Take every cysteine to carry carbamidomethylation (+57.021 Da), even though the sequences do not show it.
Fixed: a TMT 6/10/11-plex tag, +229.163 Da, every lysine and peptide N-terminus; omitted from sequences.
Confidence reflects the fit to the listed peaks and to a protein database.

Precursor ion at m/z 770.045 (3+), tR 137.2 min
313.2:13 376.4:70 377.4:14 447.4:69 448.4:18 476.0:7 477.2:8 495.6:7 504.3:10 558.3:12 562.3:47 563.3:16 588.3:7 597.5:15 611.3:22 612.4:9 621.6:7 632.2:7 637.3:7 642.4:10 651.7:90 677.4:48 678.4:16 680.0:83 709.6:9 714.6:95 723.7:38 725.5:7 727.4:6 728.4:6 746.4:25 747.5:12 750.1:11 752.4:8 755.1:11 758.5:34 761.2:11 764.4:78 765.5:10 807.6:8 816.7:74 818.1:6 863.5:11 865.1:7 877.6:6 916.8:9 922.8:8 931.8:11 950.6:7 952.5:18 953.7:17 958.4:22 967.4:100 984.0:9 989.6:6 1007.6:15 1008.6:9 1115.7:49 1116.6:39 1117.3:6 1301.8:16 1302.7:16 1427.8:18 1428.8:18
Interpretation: FSFPDEYWGSVSDDAK
Estimated probability: 99%
Bonds covered: 10 of 15 | Protein: Serine/threonine-protein kinase Chk2 (PAPYR_4297, A0ABQ8UQF8) | Residues: 379-394 | Taxon: Paratrimastix pyriformis
Marked peaks:
y1 376.4
y2 447.4
y2 13C 448.4
y7²⁺ 476.0
y8²⁺ 504.3
y3 562.3
y3 13C 563.3
y9-H2O²⁺ 588.3
y9²⁺ 597.5
b3 611.3
b3 13C 612.4
b8-H2O²⁺ 642.4
b8²⁺ 651.7
y4 677.4
y4 13C 678.4
b9²⁺ 680.0
b10-H2O²⁺ 714.6
b10²⁺ 723.7
y5-H2O 746.4
y5-H2O 13C 747.5
b12-H2O²⁺ 807.6
b12²⁺ 816.7
y6 863.5
b13-H2O²⁺ 865.1
y14²⁺ or b14-H2O²⁺ 922.8
b14²⁺ 931.8
y7 950.6
b6 952.5
y8-H2O 989.6
y8 1007.6
y8 13C 1008.6
b7 1115.7
b7 13C 1116.6
b8 1301.8
b8 13C 1302.7

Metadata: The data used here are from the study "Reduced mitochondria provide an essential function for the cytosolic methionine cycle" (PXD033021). In terms of species, the sample is from Paratrimastix pyriformis. Experimental condition: material: cells; tmt channels: differential centrifugation subcellular fractions (LOPIT). Proteolysis: trypsin. The peptide ions were fragmented by CID; the mass spectrometer was Orbitrap Fusion. MS2 resolution: low (0.5 m/z tolerance).